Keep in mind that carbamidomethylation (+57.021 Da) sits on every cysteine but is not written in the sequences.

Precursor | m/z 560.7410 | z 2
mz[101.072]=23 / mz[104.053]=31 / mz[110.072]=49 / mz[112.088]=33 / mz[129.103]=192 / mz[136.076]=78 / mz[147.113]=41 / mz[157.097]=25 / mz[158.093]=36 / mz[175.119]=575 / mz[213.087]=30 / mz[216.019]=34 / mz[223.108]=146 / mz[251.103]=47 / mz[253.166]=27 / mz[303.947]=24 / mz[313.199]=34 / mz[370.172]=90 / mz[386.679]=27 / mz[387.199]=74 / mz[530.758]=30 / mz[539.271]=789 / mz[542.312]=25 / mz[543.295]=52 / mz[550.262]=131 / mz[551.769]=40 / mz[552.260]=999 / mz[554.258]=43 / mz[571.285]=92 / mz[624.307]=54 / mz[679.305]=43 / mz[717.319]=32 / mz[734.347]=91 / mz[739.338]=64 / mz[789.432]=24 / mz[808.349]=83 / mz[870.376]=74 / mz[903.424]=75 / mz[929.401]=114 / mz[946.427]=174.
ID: SYMDGSAAYR
Probability correct: 90%
Other contenders: none found
Elemental formula: C47H69N13O17S
Calculated mass: 1119.4655 Da
Bonds covered: 4 of 9
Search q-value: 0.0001
Source protein: Sortilin-related receptor (Sorl1, O88307)
Position in protein: 905-914
Organism: Mus musculus
Stretches of unproven order: S1-Y2, G5-Y9
Peak labels:
mz[101.072]=23 [?] / mz[104.053]=31 [Imm-M] / mz[110.072]=49 [?] / mz[112.088]=33 [Imm-R-NH3] / mz[129.103]=192 [?] / mz[136.076]=78 [Imm-Y] / mz[147.113]=41 [?] / mz[157.097]=25 [?] / mz[158.093]=36 [y_1-NH3] / mz[175.119]=575 [y_1] / mz[213.087]=30 [?] / mz[216.019]=34 [?] / mz[223.108]=146 [a_2] / mz[251.103]=47 [b_2] / mz[253.166]=27 [?] / mz[303.947]=24 [?] / mz[313.199]=34 [?] / mz[370.172]=90 [y_7^2+] / mz[386.679]=27 [?] / mz[387.199]=74 [?] / mz[530.758]=30 [?] / mz[539.271]=789 [?] / mz[542.312]=25 [?] / mz[543.295]=52 [?] / mz[550.262]=131 [y_5-NH3] / mz[551.769]=40 [?] / mz[552.260]=999 [?] / mz[554.258]=43 [?] / mz[571.285]=92 [?] / mz[624.307]=54 [y_6] / mz[679.305]=43 [?] / mz[717.319]=32 [?] / mz[734.347]=91 [?] / mz[739.338]=64 [y_7] / mz[789.432]=24 [?] / mz[808.349]=83 [?] / mz[870.376]=74 [y_8] / mz[903.424]=75 [?] / mz[929.401]=114 [?] / mz[946.427]=174 [?].

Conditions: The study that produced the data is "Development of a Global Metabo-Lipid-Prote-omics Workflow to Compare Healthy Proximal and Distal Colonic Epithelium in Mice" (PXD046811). Origin (species): Mus musculus. The enzyme used for digestion was trypsin. How were the spectra acquired? On Q Exactive HF-X, using HCD.